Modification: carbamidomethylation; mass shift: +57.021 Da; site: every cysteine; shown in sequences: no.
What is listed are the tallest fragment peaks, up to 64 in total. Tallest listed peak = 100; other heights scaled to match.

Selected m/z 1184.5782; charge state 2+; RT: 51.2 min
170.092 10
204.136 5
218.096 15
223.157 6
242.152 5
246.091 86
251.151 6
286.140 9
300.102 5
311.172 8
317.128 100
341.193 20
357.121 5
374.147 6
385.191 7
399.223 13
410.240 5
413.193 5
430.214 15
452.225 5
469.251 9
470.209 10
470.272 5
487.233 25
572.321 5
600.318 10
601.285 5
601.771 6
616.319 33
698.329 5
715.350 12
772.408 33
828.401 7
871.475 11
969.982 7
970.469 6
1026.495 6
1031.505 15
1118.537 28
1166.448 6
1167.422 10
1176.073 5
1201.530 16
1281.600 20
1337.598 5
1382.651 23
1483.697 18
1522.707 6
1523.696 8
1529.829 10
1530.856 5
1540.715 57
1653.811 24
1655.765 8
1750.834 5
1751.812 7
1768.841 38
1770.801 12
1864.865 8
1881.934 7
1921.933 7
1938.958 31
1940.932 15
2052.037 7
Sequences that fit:
* NMAIGIDLGTTYSCVGVFQHGK (prob. 99%)
PTMs: only the fixed ones; Matched intensity: 81%; Backbone bonds with an ion: 18 of 21; Precursor neutral mass: 2367.142 Da
Peak labels: 317.13 -> b(3); 246.09 -> b(2); 1540.72 -> y(14); 1768.84 -> y(16); 772.41 -> y(7); 616.32 -> y(5); 1938.96 -> y(18); 1118.54 -> y(10); 487.23 -> b(5); 1653.81 -> y(15); 1382.65 -> y(12); 1281.60 -> y(11); 341.19 -> y(3); 1483.70 -> y(13); 1031.51 -> y(9); 430.21 -> b(4); 218.10 -> a(2); 399.22 -> internal IGID; 715.35 -> b(7); 871.48 -> y(8); 470.21 -> b(5)-17; 600.32 -> b(6); 286.14 -> internal GID; 469.25 -> y(4); 1523.70 -> y(14)-17; 1864.87 -> y(17)-17; 1921.93 -> y(18)-17; 1751.81 -> y(16)-17; 1881.93 -> y(17); 2052.04 -> y(19); 969.98 -> y(18)(2+); 1522.71 -> y(14)-18; 1026.50 -> y(19)(2+); 452.23 -> y(4)-17; 413.19 -> b(4)-17; 300.10 -> b(3)-17; 1176.07 -> precursor-17(2+); 204.14 -> y(2); 1750.83 -> y(16)-18; 572.32 -> a(6); 698.33 -> b(7)-17

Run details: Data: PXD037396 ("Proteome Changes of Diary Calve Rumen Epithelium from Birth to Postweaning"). Species of origin: Bos taurus. Recorded for this sample: strain: Holstein; material: rumen epithelium. Cleaved with trypsin. MS2 spectra: HCD, acquired on Q Exactive HF.